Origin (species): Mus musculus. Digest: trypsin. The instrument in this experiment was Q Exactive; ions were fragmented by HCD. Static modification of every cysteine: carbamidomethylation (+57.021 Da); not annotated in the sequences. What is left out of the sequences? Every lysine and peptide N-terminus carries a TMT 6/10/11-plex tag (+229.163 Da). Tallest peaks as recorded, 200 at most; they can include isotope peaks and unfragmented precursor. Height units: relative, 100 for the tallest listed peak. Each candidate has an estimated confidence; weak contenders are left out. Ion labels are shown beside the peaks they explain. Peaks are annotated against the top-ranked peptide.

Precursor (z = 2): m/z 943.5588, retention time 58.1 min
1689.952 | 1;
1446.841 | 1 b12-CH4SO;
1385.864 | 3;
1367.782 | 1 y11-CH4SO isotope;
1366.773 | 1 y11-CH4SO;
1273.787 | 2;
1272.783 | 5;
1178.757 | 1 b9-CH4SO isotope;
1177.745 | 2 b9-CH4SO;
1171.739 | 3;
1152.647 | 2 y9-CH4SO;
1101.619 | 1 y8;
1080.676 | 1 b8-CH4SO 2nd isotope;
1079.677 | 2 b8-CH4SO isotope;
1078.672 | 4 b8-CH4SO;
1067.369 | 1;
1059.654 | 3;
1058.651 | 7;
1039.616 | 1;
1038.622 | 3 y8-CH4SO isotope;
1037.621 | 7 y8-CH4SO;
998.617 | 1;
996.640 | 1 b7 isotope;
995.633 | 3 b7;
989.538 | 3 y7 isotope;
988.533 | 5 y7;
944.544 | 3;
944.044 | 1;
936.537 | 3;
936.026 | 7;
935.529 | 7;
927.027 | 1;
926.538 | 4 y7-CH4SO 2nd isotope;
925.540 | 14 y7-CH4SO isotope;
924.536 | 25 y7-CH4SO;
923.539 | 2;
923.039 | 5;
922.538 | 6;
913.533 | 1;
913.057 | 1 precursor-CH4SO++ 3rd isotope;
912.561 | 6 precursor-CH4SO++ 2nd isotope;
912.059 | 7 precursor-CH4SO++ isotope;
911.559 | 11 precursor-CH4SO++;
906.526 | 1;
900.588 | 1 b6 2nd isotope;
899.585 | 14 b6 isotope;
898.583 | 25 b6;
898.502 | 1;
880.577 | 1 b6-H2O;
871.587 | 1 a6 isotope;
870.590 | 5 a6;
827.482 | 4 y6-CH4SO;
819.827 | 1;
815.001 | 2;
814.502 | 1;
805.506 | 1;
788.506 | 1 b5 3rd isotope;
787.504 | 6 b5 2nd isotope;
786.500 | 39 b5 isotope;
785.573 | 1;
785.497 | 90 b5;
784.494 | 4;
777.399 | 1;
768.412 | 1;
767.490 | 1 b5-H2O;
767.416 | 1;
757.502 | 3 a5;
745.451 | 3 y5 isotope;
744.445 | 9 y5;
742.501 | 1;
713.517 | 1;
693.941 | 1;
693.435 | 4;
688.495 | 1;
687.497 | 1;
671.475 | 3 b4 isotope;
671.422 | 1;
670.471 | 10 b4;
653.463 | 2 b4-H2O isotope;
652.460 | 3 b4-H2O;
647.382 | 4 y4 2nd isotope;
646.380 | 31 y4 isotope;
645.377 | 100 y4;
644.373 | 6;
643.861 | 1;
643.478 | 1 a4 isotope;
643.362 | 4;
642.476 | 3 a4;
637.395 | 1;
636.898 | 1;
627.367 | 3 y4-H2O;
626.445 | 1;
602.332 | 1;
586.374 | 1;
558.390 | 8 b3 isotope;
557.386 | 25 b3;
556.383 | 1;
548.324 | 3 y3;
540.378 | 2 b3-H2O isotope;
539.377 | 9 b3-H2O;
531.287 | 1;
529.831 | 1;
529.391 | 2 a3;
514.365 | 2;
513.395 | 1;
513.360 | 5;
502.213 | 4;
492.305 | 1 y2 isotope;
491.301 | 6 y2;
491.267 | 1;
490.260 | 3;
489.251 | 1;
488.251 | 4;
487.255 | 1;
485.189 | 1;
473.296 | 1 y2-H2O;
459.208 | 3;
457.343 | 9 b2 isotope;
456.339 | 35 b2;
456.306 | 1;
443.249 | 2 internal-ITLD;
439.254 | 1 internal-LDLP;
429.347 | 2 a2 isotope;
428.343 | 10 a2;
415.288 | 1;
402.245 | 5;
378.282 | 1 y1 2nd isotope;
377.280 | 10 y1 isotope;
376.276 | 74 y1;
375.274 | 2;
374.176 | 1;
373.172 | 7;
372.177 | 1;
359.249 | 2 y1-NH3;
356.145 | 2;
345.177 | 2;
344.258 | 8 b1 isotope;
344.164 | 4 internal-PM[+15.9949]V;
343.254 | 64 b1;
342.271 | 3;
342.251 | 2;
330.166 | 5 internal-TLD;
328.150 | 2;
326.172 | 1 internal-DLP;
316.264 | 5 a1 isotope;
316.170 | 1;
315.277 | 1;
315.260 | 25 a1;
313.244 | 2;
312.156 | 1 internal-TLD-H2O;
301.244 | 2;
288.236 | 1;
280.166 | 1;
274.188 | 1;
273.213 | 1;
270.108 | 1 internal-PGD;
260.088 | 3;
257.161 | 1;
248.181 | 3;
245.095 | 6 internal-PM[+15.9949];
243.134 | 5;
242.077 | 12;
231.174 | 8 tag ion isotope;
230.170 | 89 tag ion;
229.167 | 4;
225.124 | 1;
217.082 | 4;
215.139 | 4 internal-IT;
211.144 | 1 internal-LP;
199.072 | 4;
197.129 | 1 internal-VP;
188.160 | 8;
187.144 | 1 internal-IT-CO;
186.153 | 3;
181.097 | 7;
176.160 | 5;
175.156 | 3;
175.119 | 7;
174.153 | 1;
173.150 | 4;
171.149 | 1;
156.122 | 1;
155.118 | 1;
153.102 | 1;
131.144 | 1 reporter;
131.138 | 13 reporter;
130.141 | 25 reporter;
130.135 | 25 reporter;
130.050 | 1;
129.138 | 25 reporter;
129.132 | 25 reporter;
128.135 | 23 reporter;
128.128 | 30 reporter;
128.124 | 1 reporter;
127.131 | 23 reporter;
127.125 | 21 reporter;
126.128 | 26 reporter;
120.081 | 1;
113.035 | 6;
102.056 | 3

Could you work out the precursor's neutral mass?
The calculation (m/z − 1.00728) × 2 returns 1885.103 Da.

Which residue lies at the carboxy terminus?
Lysine, symbol K.

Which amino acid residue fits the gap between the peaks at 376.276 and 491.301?
The difference is 115.025, which corresponds to aspartate (D), residue mass 115.027.

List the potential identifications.
LITLDLPM[+15.9949]VPGDK
Certainty: 0.99

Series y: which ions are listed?
y1, y2, y3, y4, y5, y7 and y8.